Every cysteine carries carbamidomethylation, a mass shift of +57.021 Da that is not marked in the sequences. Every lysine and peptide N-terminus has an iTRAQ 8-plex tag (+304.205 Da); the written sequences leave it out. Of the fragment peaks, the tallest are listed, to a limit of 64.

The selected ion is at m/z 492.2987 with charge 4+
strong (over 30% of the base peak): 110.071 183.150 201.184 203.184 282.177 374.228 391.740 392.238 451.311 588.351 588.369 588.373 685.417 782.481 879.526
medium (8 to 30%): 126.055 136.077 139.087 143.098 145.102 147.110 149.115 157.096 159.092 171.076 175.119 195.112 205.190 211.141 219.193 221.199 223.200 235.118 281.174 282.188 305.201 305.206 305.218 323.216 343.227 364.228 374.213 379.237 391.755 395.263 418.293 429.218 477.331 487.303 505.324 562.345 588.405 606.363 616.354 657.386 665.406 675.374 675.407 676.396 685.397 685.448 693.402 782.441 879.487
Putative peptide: SLTSPLALPPPHK
ID confidence: high
Bonds covered: 9 of 12
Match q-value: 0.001
Observed mass: 1965.166 Da
Order taken from the database: P5-L8
Assignments:
y1	451.311
y2	588.373
y3	685.417
y4	782.481
y4 2+	391.740
y5	879.526
b1	392.238
b2	505.324
b3	606.363
b4	693.402
b2-H2O	487.303
b3-H2O	588.369
a2	477.331
a4	665.406
int PP	195.112
int PL	211.141
int PH	235.118
int PLA	282.177
int PLAL	395.263
int PPPH	429.218
Imm-H	110.071

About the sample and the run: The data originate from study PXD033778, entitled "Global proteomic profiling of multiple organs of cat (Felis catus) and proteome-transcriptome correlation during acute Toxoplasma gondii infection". Material from Felis catus was analysed. Conditions of this sample: time: 7 days post-infection. Protease for the digest: trypsin. Instrument of acquisition: TripleTOF 5600.